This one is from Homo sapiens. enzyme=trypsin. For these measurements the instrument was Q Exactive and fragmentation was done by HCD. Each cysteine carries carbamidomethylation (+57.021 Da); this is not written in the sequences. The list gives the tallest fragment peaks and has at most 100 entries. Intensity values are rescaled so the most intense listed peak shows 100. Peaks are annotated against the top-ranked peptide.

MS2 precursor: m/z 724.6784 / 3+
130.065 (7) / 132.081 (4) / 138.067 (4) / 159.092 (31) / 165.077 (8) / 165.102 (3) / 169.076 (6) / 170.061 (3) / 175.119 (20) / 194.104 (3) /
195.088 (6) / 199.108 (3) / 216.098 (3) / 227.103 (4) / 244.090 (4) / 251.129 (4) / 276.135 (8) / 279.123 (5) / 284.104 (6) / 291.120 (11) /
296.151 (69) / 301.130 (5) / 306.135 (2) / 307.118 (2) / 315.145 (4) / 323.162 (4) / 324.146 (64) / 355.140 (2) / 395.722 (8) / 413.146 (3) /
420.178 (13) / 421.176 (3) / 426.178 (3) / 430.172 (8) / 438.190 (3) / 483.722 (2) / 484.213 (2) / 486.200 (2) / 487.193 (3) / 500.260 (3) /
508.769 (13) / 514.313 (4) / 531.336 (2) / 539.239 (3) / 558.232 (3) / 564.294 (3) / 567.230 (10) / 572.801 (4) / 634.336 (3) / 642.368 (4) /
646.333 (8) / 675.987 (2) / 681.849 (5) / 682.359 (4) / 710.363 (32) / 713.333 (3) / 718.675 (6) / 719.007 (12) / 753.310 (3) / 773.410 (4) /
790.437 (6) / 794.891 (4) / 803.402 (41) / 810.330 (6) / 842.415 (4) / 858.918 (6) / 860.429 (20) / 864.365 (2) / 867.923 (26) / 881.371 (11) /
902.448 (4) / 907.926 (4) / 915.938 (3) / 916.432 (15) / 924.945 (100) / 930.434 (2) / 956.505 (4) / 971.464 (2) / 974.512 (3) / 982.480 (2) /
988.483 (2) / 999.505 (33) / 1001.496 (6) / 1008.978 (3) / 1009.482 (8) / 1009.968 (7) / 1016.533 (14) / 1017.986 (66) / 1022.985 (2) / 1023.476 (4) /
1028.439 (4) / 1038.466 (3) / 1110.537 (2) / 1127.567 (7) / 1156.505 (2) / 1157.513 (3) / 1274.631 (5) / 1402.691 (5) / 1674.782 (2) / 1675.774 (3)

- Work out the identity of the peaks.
  y1 at 175.119 | y4 at 531.336 | y6 at 790.437 | y6 2+ at 395.722 | y8 at 1016.533 | y8 2+ at 508.769 | y9 2+ at 572.801 | y10 2+ at 646.333 | y11 2+ at 681.849 | y12 2+ at 710.363 | y13 2+ at 803.402 | y14 2+ at 867.923 | y15 2+ at 924.945 | y16 2+ at 1017.986 | b2 at 324.146 | b3 at 438.190 | b4 at 567.230 | b5 at 753.310 | b6 at 810.330 | b7 at 881.371 | b8 at 1028.439 | b9 at 1156.505 | y4-NH3 at 514.313 | y5-NH3 at 642.368 | y6-NH3 at 773.410 | y7-NH3 at 902.448 | y8-NH3 at 999.505 | y8-NH3 2+ at 500.260 | y9-NH3 at 1127.567 | y10-NH3 at 1274.631 | y12-NH3 at 1402.691 | y13-NH3 2+ at 794.891 | y14-H2O 2+ at 858.918 | y15-H2O 2+ at 915.938 | y15-NH3 2+ at 916.432 | y16-H2O 2+ at 1008.978 | b2-H2O at 306.135 | b3-H2O at 420.178 | a2 at 296.151 | a4 at 539.239 | precursor-H2O 3+ at 718.675 | precursor-NH3 3+ at 719.007 | int. PQ(+0.98)-CO at 199.108 | int. QS at 216.098 | int. PQ(+0.98) at 227.103 | int. FQ at 276.135 | int. WN at 301.130 | int. WGA at 315.145 | int. WNE at 430.172 | int. QPQ(+0.98)M at 486.200 | int. NEWG at 487.193 | immonium W at 159.092 | y16-H2O 2+ isotope at 1009.482 | b9 isotope at 1157.513

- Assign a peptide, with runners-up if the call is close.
  HWNEWGAFQPQ(+0.98)MQSLRR [near certain, 98%]

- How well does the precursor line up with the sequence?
  The theoretical value, m/z 724.6779, yields a relative error of +0.7 ppm.

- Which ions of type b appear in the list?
  b2, b3, b4, b5, b6, b7, b8 and b9.

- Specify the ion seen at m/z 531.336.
  Ion: y4. m/z: 531.336. Corresponds to the last 4 residues (SLRR), charge 1+.

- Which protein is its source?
  Beta-crystallin B1 (CRYBB1, P53674), residues 215 to 231.